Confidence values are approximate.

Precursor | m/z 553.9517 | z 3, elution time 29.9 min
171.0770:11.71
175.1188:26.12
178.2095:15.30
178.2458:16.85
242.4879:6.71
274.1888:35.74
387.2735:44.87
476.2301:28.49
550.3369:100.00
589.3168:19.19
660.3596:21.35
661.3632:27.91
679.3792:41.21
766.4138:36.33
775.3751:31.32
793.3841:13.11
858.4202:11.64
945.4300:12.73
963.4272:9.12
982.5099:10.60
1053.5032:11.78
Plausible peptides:
* EQVHLADTSEYIVR [0.99]
Precursor error: +4.1 ppm
Share of listed intensity explained: 76%
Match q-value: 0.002
Protein: Uncharacterized protein (I4F81_011579, A0ACC3CH62)
Fragment matches: 175.1188 is y(1), 274.1888 is y(2), 387.2735 is y(3), 476.2301 is b(4)-H2O, 550.3369 is y(4), 589.3168 is b(5)-H2O, 661.3632 is y(5)-H2O, 679.3792 is y(5), 766.4138 is y(6), 775.3751 is b(7)-H2O, 793.3841 is b(7)

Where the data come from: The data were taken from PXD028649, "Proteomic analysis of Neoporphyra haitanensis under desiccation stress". Origin (species): Pyropia haitanensis. Experimental condition: material: thalli; treatment: hydrated (control). The peptides come from proteins digested with trypsin. MS/MS on Orbitrap Fusion Lumos, fragmentation by HCD.